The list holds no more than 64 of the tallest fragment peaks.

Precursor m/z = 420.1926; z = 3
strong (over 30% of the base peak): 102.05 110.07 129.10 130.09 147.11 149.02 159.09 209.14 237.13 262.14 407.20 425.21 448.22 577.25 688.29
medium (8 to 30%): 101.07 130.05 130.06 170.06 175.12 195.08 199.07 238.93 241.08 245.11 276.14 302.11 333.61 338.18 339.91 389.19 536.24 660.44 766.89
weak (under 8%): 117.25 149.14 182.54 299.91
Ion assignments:
  147.11 y(1)
  262.14 y(2)
  448.22 y(3)
  577.25 y(4)
  237.13 b(2)
  338.18 b(3)
  425.21 b(4)
  129.10 y(1)-H2O
  130.09 y(1)-NH3
  245.11 y(2)-NH3
  688.29 y(5)-NH3
  407.20 b(4)-H2O
  536.24 b(5)-H2O
  209.14 a(2)
  302.11 internal WD
  101.07 Imm-Q
  102.05 Imm-E
  110.07 Imm-H
  159.09 Imm-W
Best match: HVTSEQEWDK, probability 0.99
Modifications: none; Formula: C54H79N15O20; Theoretical neutral mass: 1257.5626 Da; Precursor error: -5.2 ppm; Intensity explained: 74%; Protein match: Squalene synthase (FDFT1, P37268); Taxon: Homo sapiens; Residues whose order the peaks leave open: H1-V2, E5-Q6

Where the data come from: Derived from Homo sapiens. Sample conditions: material: colorectal tissue, microdissected cells (FFPE); clinical group: cancer. Digestion protease: trypsin. Tandem mass spectra were obtained by HCD.